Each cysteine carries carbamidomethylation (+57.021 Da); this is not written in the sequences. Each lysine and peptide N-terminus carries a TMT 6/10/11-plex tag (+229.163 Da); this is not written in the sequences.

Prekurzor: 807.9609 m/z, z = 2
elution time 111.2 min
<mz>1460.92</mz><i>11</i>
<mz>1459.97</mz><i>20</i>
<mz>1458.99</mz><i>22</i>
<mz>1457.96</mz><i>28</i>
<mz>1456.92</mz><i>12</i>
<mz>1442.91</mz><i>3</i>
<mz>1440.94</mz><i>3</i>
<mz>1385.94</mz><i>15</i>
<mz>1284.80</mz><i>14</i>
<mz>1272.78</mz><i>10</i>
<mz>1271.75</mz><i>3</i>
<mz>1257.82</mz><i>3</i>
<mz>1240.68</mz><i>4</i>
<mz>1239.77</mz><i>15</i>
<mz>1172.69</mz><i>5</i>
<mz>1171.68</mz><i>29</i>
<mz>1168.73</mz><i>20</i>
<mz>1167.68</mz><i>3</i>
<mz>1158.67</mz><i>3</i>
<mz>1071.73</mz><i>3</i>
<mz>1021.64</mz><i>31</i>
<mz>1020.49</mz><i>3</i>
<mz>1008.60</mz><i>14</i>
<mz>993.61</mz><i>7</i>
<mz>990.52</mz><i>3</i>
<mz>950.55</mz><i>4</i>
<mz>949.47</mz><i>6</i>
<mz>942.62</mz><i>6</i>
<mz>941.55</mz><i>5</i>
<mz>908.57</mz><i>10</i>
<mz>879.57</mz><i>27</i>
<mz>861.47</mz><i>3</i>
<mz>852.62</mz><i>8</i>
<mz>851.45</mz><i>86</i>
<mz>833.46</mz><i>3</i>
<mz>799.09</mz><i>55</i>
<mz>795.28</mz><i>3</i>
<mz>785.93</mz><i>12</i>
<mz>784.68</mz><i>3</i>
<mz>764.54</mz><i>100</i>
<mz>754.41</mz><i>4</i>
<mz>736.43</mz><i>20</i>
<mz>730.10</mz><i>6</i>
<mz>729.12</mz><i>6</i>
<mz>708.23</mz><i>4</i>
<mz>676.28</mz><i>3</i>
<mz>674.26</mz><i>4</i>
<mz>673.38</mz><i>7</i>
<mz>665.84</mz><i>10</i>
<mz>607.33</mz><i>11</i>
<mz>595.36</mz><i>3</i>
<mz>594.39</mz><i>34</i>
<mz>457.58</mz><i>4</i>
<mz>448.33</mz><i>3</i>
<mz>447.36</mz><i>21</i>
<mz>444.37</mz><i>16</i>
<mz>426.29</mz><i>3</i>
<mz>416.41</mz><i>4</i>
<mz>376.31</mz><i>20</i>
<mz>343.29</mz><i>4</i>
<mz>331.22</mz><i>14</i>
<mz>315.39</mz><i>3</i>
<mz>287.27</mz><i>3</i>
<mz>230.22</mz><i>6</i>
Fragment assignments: 331.22 = b1; 376.31 = y1; 416.41 = a2; 426.29 = b2-18; 444.37 = b2; 447.36 = y2; 448.33 = y2+i; 594.39 = y3; 595.36 = y3+i; 607.33 = b3; 736.43 = b4; 764.54 = y5; 799.09 = p-18^2; 833.46 = b5-18; 851.45 = b5; 852.62 = b5+i; 861.47 = y6-18; 879.57 = y6; 908.57 = b6; 990.52 = y7-18; 993.61 = a7; 1008.60 = y7; 1021.64 = b7; 1168.73 = b8; 1171.68 = y8; 1172.69 = y8+i; 1239.77 = b9; 1240.68 = b9+i; 1284.80 = y9
Candidate sequences:
#1 TIYEDGIFAK 0.99
Modified residues: only the fixed ones; Theoretical neutral mass: 1613.9071 Da; Precursor error: +0.1 ppm; Matched intensity: 70%; Cleavages seen: 9 of 9; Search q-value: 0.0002; From protein: Deoxyadenosine kinase (PAPYR_3257, A0ABQ8UN59); Residues: 120-129; Organism: Paratrimastix pyriformis; Measured neutral mass: 1613.907 Da

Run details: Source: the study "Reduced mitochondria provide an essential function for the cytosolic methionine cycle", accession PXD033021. Sample: Paratrimastix pyriformis. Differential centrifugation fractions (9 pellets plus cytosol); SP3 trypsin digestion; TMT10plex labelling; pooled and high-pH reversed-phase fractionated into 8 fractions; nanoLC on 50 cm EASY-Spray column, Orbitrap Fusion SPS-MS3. The protease here was trypsin. The fragmentation method was CID, and the measurements were made on Orbitrap Fusion. MS2 resolution: low (0.5 m/z tolerance).